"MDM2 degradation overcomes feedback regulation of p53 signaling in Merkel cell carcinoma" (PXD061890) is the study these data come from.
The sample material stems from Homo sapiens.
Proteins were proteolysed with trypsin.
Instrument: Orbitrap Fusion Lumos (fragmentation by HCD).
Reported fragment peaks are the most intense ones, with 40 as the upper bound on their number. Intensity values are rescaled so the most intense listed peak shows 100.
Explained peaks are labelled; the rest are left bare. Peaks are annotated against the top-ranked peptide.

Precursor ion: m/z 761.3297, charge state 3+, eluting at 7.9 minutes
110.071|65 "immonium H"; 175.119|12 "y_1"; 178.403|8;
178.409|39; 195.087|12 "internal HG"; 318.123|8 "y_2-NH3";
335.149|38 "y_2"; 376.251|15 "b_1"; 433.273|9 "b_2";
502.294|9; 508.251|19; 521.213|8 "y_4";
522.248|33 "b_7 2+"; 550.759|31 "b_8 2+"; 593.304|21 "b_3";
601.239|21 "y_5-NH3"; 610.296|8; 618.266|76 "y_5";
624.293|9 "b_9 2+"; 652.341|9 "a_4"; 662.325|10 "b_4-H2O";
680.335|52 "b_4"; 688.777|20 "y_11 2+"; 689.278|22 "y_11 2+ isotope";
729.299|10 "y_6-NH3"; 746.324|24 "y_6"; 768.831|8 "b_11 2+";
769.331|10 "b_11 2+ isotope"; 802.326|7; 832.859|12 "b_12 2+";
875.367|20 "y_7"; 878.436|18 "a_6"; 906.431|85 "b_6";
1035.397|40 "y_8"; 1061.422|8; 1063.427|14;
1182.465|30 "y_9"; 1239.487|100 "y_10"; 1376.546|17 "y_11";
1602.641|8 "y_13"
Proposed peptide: [TMTpro]-AGC[Carbamidomethyl]SPEHGFC[Carbamidomethyl]EQPGEC[Carbamidomethyl]R
Chance of being right: 0.99
Mods: a TMTpro tag on the N-terminus, carbamidomethylation on C3, carbamidomethylation on C10 and carbamidomethylation on C16 | Formula: C86[13C]7H141N27[15N]2O32S3 | Monoisotopic mass: 2280.9635 Da | Share of listed intensity explained: 88% | Cleavages seen: 14 of 16 | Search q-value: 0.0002 | Observed mass: 2280.967 Da | Order not fixed by the main ion series: P5-E6, G14-E15